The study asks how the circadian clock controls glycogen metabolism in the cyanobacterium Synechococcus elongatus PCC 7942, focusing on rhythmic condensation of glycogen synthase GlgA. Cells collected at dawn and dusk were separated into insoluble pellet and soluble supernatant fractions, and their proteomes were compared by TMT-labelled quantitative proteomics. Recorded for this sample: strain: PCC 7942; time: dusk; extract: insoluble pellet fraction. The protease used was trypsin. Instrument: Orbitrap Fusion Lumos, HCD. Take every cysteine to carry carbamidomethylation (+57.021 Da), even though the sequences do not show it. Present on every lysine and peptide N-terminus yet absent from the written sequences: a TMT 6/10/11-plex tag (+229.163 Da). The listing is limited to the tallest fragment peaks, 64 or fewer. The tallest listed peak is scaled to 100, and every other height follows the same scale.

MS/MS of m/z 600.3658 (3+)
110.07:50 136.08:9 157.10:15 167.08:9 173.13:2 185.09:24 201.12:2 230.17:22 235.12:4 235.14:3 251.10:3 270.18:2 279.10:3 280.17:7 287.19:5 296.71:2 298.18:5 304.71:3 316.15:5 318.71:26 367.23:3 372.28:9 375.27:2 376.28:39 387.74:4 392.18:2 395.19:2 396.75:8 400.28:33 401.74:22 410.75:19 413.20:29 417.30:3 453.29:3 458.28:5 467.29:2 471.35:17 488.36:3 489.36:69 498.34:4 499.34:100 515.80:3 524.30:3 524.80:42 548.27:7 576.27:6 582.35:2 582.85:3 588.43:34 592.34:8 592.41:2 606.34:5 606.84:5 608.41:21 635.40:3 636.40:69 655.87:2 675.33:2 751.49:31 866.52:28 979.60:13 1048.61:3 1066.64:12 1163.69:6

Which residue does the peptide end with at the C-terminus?
K, that is, lysine.

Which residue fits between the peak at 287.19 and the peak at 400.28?
It works out to 113.09, which fits leucine or isoleucine (L/I) (residue mass 113.08).

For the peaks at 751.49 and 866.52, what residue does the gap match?
The two peaks differ by 115.03; this matches aspartate (D), residue mass 115.03.

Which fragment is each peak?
[(110.07, "Imm-H"), (136.08, "Imm-Y"), (157.10, "PS-CO internal"), (167.08, "PS-H2O internal"), (173.13, "SL-CO internal"), (185.09, "PS internal"), (201.12, "SL internal"), (230.17, "whole tag"), (235.12, "HP internal"), (251.10, "DY-CO internal"), (279.10, "DY internal"), (280.17, "PSL-H2O internal"), (287.19, "b1"), (298.18, "PSL internal"), (316.15, "SLD internal"), (318.71, "b4++"), (367.23, "b5++"), (372.28, "a2"), (376.28, "y1"), (392.18, "LDY internal"), (400.28, "b2"), (401.74, "b6-H2O++"), (410.75, "b6++"), (413.20, "PSLD internal"), (458.28, "b7-H2O++"), (467.29, "b7++"), (471.35, "a3"), (489.36, "y2"), (499.34, "b3"), (515.80, "b8-H2O++"), (524.80, "b8++"), (576.27, "PSLDY internal"), (582.35, "y8++"), (582.85, "y8++ isotope"), (588.43, "y3"), (606.34, "b9++"), (606.84, "b9++ isotope"), (608.41, "a4"), (636.40, "b4"), (655.87, "b10++"), (675.33, "PSLDYV internal"), (751.49, "y4"), (866.52, "y5"), (979.60, "y6"), (1048.61, "b8"), (1066.64, "y7"), (1163.69, "y8")]

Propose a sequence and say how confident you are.
  GLVHPSLDYVLK [99%]